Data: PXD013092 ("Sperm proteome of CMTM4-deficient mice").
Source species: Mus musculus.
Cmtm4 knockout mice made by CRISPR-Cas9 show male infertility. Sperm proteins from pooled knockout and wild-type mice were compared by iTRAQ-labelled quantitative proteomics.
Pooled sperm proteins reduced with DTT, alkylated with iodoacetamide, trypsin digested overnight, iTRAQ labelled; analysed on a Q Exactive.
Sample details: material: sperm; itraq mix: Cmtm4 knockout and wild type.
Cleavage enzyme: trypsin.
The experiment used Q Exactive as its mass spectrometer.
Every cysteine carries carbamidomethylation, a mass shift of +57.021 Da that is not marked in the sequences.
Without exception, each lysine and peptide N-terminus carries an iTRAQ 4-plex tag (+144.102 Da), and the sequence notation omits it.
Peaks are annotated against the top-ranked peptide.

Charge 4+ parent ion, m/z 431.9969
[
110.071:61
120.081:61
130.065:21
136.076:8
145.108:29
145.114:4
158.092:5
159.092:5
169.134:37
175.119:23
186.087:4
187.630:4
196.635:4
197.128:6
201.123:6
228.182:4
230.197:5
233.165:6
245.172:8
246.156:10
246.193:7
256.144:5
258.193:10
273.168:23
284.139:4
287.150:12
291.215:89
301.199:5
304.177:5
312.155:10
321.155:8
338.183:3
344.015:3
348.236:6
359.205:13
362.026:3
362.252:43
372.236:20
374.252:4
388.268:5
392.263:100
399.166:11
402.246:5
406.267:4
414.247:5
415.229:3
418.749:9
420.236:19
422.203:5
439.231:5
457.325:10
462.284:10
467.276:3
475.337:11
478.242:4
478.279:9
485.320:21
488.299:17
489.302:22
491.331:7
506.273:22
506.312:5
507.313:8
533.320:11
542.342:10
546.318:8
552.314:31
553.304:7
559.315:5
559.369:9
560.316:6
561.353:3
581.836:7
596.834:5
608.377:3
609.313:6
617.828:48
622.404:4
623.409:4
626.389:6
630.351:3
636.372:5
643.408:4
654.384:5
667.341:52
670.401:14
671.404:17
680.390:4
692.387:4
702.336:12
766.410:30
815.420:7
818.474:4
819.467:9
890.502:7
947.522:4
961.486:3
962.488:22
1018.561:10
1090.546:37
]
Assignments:
y1: 291.215
y2: 392.263
y2++: 196.635
y3: 491.331
y8++: 596.834
b1: 273.168
b2: 420.236
b3: 533.320
b4: 680.390
b5++: 418.749
b6++: 467.276
b7++: 560.316
b8++: 617.828
y2-H2O: 374.252
y2-H2O++: 187.630
b5-H2O: 818.474
b5-NH3: 819.467
b8-NH3++: 609.313
a1: 245.172
int(PWD): 399.166
Imm-F: 120.081
Imm-W: 159.092
cleaved tag: 145.108
Candidate: QFLFRPWDVTK - 99%
Modifications: only the fixed ones; Formula: C78[13C]6H125N19[15N]2O18; Mass error: -4.0 ppm; Intensity explained: 35%; Protein's organism: Mus musculus; Measured neutral mass: 1723.958 Da; Order not shown by the fragments: none